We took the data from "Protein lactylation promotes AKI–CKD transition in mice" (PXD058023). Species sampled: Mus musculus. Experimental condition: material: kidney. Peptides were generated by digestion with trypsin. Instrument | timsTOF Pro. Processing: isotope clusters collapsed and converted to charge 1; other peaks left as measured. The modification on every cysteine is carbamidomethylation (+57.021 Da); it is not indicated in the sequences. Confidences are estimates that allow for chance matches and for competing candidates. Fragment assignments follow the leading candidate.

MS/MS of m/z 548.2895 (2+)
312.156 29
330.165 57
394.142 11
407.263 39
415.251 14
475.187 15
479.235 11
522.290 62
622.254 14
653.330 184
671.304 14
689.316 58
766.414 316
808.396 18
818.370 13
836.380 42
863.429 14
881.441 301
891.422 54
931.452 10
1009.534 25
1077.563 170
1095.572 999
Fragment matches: 312.156 b2-H2O, 330.165 b2, 394.142 internal-MDF, 407.263 y3, 415.251 a3, 475.187 internal-DIMD, 522.290 y4, 653.330 y5, 671.304 b5-H2O, 689.316 b5, 766.414 y6, 818.370 b6-H2O, 836.380 b6, 863.429 y7-H2O, 881.441 y7, 931.452 b7-H2O, 1095.572 precursor
Top candidate: K(hib)DIMDFLK [90%]
Chemical formula: C50H82N10O15S; Bond coverage: 6 of 7; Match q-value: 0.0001; Measured neutral mass: 1094.564 Da; Order taken from the database: L7-K8